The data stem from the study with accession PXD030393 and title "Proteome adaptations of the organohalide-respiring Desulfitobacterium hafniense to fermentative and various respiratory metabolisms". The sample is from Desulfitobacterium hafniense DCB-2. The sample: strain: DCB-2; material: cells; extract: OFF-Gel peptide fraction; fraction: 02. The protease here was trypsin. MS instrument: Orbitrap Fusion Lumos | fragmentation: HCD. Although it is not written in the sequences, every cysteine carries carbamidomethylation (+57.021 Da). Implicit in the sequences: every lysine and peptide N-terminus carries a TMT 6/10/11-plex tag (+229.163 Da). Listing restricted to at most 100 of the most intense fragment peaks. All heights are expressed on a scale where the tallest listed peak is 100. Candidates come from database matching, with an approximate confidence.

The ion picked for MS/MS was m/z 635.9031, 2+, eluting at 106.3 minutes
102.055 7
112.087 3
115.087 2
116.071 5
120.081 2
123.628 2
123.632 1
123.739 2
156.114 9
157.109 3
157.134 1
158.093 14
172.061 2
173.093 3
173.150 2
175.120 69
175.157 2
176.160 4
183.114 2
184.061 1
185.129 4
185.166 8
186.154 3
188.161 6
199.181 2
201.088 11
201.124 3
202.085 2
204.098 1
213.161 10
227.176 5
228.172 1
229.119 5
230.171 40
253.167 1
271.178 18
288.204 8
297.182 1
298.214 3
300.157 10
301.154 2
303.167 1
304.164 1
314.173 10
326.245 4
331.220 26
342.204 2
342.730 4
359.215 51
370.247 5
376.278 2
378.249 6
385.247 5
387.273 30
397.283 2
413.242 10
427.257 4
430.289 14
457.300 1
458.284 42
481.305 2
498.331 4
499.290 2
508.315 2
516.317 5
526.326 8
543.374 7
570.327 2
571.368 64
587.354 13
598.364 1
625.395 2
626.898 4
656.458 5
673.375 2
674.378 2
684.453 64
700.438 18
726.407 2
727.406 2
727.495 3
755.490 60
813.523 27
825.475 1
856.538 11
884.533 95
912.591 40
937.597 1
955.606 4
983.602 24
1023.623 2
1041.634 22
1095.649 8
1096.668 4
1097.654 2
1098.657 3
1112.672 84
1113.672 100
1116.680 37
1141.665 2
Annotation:
* 175.12 = y1 +R
* 288.20 = y2 +L
* 387.27 = y3 +V
* 516.32 = y4 +Q(+0.98)
* 587.35 = y5 +A
* 700.44 = y6 +L
* 813.52 = y7 +L
* 912.59 = y8 +V
* 359.22 = b1 +E
* 458.28 = b2 +V
* 571.37 = b3 +L
* 684.45 = b4 +L
* 755.49 = b5 +A
* 884.53 = b6 +Q(+0.98)
* 983.60 = b7 +V
* 157.11 = y1-H2O
* 158.09 = y1-NH3
* 271.18 = y2-NH3
* 370.25 = y3-NH3
* 499.29 = y4-NH3
* 570.33 = y5-NH3
* 331.22 = a1
* 430.29 = a2
* 543.37 = a3
* 656.46 = a4
* 727.50 = a5
* 856.54 = a6
* 955.61 = a7
* 626.90 = prec-H2O²⁺
* 157.13 = internal LA-CO
* 173.09 = internal AQ(+0.98)-CO
* 185.13 = internal LA
* 185.17 = internal VL-CO
* 199.18 = internal LL-CO
* 201.09 = internal AQ(+0.98)
* 201.12 = internal Q(+0.98)V-CO
* 213.16 = internal VL
* 227.18 = internal LL
* 229.12 = internal Q(+0.98)V
* 298.21 = internal LLA
* 300.16 = internal AQ(+0.98)V
* 314.17 = internal LAQ(+0.98)
* 326.25 = internal VLL
* 342.20 = internal Q(+0.98)VL
* 397.28 = internal VLLA
* 413.24 = internal LAQ(+0.98)V
* 427.26 = internal LLAQ(+0.98)
* 102.06 = imm(E)
* 112.09 = imm(R-NH3)
* 230.17 = tag ion
ID: EVLLAQ(+0.98)VLR [0.99]
Calculated mass: 1269.7859 Da
Precursor mass error: +4.5 ppm
Intensity explained: 70%
Taxon: Desulfitobacterium hafniense
Observed mass: 1269.792 Da
Stretches of unproven order: none